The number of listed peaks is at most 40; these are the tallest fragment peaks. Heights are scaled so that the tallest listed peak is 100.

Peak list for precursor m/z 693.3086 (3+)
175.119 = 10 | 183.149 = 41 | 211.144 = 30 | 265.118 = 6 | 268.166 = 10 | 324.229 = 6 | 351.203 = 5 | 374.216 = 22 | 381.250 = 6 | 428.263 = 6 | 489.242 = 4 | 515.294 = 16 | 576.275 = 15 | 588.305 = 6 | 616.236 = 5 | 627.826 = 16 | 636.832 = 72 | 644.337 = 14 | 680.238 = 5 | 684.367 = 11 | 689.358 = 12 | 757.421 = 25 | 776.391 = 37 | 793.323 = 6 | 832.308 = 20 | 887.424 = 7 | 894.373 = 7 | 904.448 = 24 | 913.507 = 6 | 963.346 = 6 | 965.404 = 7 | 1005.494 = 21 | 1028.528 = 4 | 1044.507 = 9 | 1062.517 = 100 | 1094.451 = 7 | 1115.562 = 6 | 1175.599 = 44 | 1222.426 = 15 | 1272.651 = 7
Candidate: RGGDDDSEMSDGVLESGPVR
Estimated probability: 0.99
Mods: none
Theoretical neutral mass: 2076.9018 Da
Mass error: +1.0 ppm
Share of listed intensity explained: 19%
Backbone bonds with an ion: 11 of 19
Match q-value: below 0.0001
Order not shown by the fragments: R1-D6, S7-E8, G17-V19
Assignments:
| m/z | ion |
|---|---|
| 175.119 | y1+ |
| 428.263 | y4+ |
| 515.294 | y5+ |
| 616.236 | b6+ |
| 644.337 | y6+ |
| 757.421 | y7+ |
| 832.308 | b8+ |
| 913.507 | y9+ |
| 963.346 | b9+ |
| 1028.528 | y10+ |
| 1115.562 | y11+ |
| 1222.426 | b12+ |
Likely interfering peptide: LPIGTQSLSDAQR/2 at m/z 693.37, with b2+ 211.144, b3+ 324.229, y3+ 374.216, b4+ 381.250, y4+ 489.242, y5+ 576.275, y6+ 689.358, y7+ 776.391, y8+ 904.448, y9+ 1005.494, y10+ 1062.517, y11+ 1175.599, y12+ 1272.651

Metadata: The origin of the sample is Mycobacterium tuberculosis H37Rv. The digest was prepared with trypsin. Data were collected on Orbitrap Eclipse.